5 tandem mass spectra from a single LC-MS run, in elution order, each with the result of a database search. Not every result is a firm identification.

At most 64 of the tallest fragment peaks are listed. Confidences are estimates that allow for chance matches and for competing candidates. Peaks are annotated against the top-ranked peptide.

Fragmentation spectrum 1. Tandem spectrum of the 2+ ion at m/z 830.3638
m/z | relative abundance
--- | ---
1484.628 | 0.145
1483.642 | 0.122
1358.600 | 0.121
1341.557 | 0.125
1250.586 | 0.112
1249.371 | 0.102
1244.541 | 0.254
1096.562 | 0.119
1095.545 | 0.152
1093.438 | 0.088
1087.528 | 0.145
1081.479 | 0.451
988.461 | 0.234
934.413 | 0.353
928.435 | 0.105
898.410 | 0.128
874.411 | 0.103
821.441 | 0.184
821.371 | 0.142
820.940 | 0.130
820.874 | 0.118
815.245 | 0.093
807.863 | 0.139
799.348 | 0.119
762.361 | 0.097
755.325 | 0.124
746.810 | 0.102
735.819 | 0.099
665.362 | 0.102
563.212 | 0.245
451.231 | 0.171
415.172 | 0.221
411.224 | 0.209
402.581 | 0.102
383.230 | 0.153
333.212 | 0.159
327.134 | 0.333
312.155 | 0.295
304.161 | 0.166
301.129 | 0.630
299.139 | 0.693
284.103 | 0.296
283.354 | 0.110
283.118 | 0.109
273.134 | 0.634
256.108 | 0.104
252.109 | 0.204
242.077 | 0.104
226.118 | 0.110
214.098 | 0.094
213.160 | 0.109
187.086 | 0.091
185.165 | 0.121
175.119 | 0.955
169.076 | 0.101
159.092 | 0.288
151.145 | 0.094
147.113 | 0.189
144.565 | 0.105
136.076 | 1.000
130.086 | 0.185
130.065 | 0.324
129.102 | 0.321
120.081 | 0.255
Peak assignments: 120.08 is F immonium, 129.10 is y1-H2O, 130.09 is y1-NH3, 136.08 is Y immonium, 147.11 is y1, 159.09 is W immonium, 273.13 is a2, 283.12 is b2-H2O, 284.10 is b2-NH3, 301.13 is b2, 333.21 is y3, 415.17 is b3, 762.36 is y7, 934.41 is y9, 1081.48 is y10, 1244.54 is y11, 1341.56 is y12-NH3
Peptide: NWNYFGDNEADSVK as its M+1 isotope [good, 90%]
Matched intensity: 41%

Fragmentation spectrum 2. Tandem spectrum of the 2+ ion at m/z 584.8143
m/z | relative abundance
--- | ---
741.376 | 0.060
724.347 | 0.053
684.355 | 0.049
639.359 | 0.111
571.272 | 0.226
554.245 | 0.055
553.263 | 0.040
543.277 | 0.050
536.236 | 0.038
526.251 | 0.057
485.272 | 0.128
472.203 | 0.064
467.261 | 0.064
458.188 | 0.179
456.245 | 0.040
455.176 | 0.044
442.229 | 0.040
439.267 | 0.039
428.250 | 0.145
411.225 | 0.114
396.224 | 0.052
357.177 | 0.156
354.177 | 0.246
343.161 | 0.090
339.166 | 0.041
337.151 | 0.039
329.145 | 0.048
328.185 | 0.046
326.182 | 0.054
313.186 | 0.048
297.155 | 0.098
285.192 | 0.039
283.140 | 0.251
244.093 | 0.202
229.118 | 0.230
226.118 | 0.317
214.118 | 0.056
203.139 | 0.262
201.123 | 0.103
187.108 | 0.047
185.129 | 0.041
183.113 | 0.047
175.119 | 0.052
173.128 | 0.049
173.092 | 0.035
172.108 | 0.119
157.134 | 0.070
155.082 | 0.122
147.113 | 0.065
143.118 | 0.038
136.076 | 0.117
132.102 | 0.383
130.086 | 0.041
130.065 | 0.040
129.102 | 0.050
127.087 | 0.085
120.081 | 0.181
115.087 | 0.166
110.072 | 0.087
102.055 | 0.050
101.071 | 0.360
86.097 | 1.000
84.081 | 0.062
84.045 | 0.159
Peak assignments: 84.05 is E-H2O immonium, 86.10 is L/I immonium, 101.07 is Q immonium, 102.06 is E immonium, 132.10 is y1, 185.13 is y2-H2O, 201.12 is a2, 203.14 is y2, 229.12 is b2, 283.14 is internal-GPQ, 297.16 is internal-PQA, 313.19 is y3-H2O, 328.19 is b3, 329.15 is internal-DVN, 339.17 is internal-NEI-H2O, 343.16 is internal-VNE, 354.18 is internal-GPQA, 357.18 is internal-NEI, 396.22 is internal-IGPQ, 411.23 is y4-NH3, 428.25 is y4, 442.23 is b4, 456.25 is internal-VNEI, 458.19 is internal-DVNE, 485.27 is y5, 543.28 is a5, 553.26 is b5-H2O, 554.25 is b5-NH3, 571.27 is b5, 684.36 is b6, 724.35 is b7-NH3, 741.38 is b7
Peptide: IDVNEIGPQAL [firm, 99%]
Matched intensity: 65%

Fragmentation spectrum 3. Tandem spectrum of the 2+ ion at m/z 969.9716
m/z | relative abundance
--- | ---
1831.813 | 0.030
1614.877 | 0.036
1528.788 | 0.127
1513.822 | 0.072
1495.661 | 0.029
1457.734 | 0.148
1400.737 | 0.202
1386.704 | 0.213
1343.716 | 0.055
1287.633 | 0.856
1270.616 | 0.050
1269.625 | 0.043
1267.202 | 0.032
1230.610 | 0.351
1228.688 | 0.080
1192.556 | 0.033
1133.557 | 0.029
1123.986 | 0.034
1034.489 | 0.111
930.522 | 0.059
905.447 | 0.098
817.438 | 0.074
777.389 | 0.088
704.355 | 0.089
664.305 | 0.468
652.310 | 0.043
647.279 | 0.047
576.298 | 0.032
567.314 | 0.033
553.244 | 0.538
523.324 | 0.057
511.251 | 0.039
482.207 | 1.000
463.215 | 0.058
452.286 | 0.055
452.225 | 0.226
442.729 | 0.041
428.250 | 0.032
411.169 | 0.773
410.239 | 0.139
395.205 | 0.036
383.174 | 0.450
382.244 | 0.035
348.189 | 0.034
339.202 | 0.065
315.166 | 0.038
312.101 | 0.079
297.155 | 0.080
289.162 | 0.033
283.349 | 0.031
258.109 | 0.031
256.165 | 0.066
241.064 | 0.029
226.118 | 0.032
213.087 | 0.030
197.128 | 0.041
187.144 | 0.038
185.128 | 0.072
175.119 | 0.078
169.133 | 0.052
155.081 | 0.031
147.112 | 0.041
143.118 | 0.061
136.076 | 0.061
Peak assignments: 136.08 is Y immonium, 155.08 is internal-GP, 169.13 is internal-PV-CO, 175.12 is y1, 197.13 is internal-PV, 213.09 is internal-PD, 241.06 is b2, 258.11 is internal-EQ, 289.16 is y2, 312.10 is b3, 339.20 is internal-QLP, 383.17 is a4, 410.24 is internal-PAVAA, 411.17 is b4, 452.23 is y3, 482.21 is b5, 553.24 is b6, 567.31 is internal-PVEQL, 647.28 is y5-NH3, 652.31 is b7, 664.31 is y5, 777.39 is y6, 905.45 is b10, 1034.49 is b11, 1133.56 is y9, 1230.61 is y10, 1269.63 is y11-H2O, 1270.62 is y11-NH3, 1287.63 is y11, 1386.70 is y12, 1457.73 is y13, 1528.79 is y14
Peptide: C(+39.99)PAVAAVGPVEQLPDYNR [fair, 75%]

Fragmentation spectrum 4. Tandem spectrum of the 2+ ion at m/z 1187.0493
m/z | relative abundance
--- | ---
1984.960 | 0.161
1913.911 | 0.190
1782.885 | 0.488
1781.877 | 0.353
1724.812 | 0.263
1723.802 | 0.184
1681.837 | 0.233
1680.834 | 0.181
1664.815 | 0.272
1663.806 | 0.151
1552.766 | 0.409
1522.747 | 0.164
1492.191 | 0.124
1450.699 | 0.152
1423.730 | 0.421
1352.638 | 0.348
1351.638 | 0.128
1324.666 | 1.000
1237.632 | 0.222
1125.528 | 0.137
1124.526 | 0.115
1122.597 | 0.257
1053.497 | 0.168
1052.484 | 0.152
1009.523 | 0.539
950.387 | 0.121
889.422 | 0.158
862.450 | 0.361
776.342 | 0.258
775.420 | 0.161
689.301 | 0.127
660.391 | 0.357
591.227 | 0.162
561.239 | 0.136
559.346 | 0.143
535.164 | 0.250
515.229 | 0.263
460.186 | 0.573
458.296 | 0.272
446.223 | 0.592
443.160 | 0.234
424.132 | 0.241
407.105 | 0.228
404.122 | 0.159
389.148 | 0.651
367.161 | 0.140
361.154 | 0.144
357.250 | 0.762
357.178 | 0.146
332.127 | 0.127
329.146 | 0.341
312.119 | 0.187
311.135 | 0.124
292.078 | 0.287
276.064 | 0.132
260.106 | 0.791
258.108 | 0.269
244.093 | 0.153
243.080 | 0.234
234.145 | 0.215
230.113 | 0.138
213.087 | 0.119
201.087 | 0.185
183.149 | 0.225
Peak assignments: 201.09 is internal-EA, 230.11 is internal-TQ, 243.08 is b2-NH3, 258.11 is internal-QE, 260.11 is b2, 311.14 is internal-QEA-H2O, 329.15 is internal-QEA, 332.13 is internal-EAM, 357.18 is internal-QEV, 357.25 is y3, 361.15 is a3, 389.15 is b3, 443.16 is b4-NH3, 458.30 is y4, 460.19 is b4, 559.35 is y5, 591.23 is b5, 660.39 is y6, 775.42 is y7, 862.45 is y8, 1009.52 is y9, 1122.60 is y10, 1237.63 is y11, 1324.67 is y12, 1423.73 is y13, 1552.77 is y14, 1663.81 is y15-NH3, 1664.82 is y15-NH3 iso1, 1680.83 is y15, 1681.84 is y15 iso1, 1781.88 is y16, 1782.89 is y16 iso1
Peptide: MQEAMTQEVSDIFSDTTTPIK as its M+1 isotope [fair, 70%] / MQEAMTQ(+0.98)EVSDIFSDTTTPIK [speculative, 15%]
A deamidated peptide is hard to tell from a heavier isotope of the unmodified one.

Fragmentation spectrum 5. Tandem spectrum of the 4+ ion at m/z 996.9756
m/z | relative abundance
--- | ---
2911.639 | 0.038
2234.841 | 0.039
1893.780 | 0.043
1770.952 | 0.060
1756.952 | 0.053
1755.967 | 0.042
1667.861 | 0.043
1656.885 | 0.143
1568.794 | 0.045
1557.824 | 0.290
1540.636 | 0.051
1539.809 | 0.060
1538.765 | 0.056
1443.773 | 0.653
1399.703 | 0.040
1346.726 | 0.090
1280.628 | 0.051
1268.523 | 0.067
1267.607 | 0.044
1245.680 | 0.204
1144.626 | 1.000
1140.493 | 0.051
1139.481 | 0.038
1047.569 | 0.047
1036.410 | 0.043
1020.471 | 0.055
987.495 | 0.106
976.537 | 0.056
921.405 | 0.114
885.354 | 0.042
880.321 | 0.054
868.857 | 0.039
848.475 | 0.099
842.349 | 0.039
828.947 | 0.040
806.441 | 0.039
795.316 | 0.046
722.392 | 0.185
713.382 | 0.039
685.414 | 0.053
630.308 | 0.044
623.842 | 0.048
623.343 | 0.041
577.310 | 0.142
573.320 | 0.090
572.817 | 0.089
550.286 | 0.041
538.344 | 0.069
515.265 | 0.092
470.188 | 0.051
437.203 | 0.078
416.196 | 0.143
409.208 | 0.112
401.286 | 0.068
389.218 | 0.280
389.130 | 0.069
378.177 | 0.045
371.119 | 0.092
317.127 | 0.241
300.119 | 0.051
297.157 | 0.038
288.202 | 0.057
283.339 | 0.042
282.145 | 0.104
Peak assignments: 288.20 is y2, 297.16 is internal-PAQ, 317.13 is internal-NMA, 389.13 is internal-DGDT, 389.22 is b3, 401.29 is y3, 416.20 is internal-VNMA, 538.34 is y4, 572.82 is y9 2+, 573.32 is y9 2+ iso1, 623.34 is y10 2+, 623.84 is y10 2+ iso1, 685.41 is y5, 713.38 is y12-H2O 2+, 722.39 is y12 2+, 795.32 is b6, 828.95 is y14 2+, 848.48 is y6, 976.54 is y7, 1047.57 is y8, 1139.48 is b9, 1140.49 is b9 iso1, 1144.63 is y9, 1245.68 is y10, 1268.52 is b10, 1346.73 is y11, 1443.77 is y12, 1539.81 is y13-H2O, 1557.82 is y13, 1656.89 is y14, 1755.97 is y15, 1893.78 is b17-H2O
Peptide: FLQMC(+57.02)DSKEEGVDGDTVNMAVVNPTTPAQYFHLLR as its M+2 isotope [fair, 65%] / FLQMC(+57.02)DSKEEGVDGDTVN(+0.98)MAVVNPTTPAQYFHLLR as its M+1 isotope [speculative, 35%]
A deamidated peptide is hard to tell from a heavier isotope of the unmodified one.

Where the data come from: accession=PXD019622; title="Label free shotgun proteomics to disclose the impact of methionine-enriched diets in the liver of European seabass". Organism(s): Dicentrarchus labrax. European seabass juveniles were fed plant-based diets with four dietary methionine levels (0.77%, 1%, 1.36% and 1.66% w/w; 1% is the reference diet) for 85 days in triplicate tanks. Liver proteomes of three fish per tank (nine per diet) were compared by label-free shotgun proteomics to assess the hepatic response to methionine supplementation. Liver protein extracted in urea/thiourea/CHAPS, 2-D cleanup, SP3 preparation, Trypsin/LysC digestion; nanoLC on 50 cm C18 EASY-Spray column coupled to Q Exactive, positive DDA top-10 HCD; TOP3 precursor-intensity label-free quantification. Sample details: material: liver; time: 85 days of feeding. Digestion of the proteins employed trypsin. Acquisition was done on Q Exactive.